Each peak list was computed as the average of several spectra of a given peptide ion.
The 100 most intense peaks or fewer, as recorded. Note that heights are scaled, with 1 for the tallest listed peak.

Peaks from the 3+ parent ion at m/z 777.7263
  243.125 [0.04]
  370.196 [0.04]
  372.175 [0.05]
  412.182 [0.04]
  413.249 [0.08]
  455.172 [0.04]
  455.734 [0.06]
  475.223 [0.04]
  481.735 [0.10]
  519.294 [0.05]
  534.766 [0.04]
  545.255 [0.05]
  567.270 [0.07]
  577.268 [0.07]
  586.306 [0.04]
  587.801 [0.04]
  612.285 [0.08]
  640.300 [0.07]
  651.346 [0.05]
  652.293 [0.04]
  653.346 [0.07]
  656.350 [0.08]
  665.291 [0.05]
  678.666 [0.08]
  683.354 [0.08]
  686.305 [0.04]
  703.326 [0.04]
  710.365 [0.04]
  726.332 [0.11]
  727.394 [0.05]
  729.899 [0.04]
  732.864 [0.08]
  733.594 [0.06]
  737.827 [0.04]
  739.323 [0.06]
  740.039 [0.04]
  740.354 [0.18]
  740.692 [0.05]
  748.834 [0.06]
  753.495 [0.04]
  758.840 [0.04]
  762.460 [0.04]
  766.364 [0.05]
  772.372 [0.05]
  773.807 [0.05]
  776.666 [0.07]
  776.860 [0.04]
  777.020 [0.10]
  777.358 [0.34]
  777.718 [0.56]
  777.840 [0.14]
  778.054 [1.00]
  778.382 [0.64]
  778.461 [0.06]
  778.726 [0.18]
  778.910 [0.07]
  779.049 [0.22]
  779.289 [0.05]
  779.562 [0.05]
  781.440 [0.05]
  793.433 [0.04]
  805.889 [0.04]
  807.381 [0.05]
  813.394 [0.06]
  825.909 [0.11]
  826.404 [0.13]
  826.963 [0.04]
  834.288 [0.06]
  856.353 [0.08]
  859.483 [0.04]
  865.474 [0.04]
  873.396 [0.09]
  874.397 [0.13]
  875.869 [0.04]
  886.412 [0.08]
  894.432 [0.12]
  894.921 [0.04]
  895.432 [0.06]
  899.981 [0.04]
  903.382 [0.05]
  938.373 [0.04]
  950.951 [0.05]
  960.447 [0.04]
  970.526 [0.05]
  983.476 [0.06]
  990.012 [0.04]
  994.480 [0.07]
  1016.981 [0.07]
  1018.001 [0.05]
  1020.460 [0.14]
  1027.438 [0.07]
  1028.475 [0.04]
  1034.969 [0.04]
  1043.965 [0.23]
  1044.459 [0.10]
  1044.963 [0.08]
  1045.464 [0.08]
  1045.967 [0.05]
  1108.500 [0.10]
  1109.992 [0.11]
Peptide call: IWLMHWALFIFFNHENGR
Confidence: 99%
Mods: none
Elemental formula: C114H155N29O23S
Theoretical neutral mass: 2330.1571 Da
Intensity explained: 42%
Backbone bonds with an ion: 10 of 17
Interpreted peaks:
* 475.223 = y4
* 612.285 = y5
* 726.332 = y6
* 873.396 = y7
* 1020.460 = y8
* 567.270 = y9^2+
* 732.864 = y12^2+
* 825.909 = y13^2+
* 894.432 = y14^2+
* 640.300 = y15^3+
* 413.249 = b3
* 656.350 = b10^2+
* 729.899 = b11^2+
* 856.353 = y7-NH3
* 950.951 = y15-H2O^2+
* 777.718 = parent^3+
* 778.054 = parent^3+ iso1
* 778.382 = parent^3+ iso2
* 778.726 = parent^3+ iso3
* 826.404 = y13^2+ iso1
* 894.921 = y14^2+ iso1
* 895.432 = y14^2+ iso2

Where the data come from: Source species: Zea mays. The method of fragmentation was CID.